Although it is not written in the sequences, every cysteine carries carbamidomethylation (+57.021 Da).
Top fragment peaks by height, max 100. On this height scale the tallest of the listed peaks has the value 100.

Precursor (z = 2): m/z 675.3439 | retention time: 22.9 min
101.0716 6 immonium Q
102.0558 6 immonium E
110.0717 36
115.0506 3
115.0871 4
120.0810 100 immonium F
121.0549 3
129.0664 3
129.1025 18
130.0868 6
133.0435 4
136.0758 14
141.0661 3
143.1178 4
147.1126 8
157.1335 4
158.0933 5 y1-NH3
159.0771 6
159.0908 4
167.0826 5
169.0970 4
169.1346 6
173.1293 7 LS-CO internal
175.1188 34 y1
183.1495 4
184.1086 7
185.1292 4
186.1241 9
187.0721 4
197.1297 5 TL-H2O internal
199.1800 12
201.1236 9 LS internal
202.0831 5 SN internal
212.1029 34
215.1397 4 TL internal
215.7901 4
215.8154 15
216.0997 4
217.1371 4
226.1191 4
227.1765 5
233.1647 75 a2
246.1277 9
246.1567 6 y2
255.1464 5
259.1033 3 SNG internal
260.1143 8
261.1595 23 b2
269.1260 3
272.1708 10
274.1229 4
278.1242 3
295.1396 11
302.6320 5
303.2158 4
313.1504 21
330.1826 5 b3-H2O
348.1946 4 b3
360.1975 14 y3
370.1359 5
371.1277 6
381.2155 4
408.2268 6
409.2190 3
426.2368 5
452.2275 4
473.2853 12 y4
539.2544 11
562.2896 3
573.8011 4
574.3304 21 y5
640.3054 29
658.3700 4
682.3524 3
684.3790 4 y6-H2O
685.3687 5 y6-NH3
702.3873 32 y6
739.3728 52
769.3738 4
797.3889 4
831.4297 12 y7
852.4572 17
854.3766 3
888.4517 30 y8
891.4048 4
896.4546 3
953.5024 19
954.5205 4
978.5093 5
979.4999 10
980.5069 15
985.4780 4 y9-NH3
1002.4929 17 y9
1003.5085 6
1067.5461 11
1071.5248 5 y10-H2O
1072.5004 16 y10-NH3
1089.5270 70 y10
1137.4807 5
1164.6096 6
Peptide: FLSNGEQTLNAR
Reliability: 99%
Monoisotopic mass: 1348.6735 Da
Matched intensity: 48%
Backbone bonds with an ion: 10 of 11
Source protein: leucine--tRNA ligase (EmuJ_000104900, A0A087VYS4)
Location: 1026-1037
Species: Echinococcus multilocularis
Precursor neutral mass: 1348.673 Da
Likely interfering peptide: GEPNTIVTSYNR [z=2] - b2 187.0721, y3 452.2275, y4 539.2544, y5 640.3054, y6 739.3728, y7 852.4572, y8 953.5024, y9 1067.5461

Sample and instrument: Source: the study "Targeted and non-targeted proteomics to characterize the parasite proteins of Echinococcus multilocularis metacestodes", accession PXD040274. organism=Echinococcus multilocularis. Conditions of this sample: material: metacestode vesicle tissue; method: nanoLC C18, Q Exactive, data-dependent label-free. Digestion was done with trypsin. Method used for fragmentation: HCD.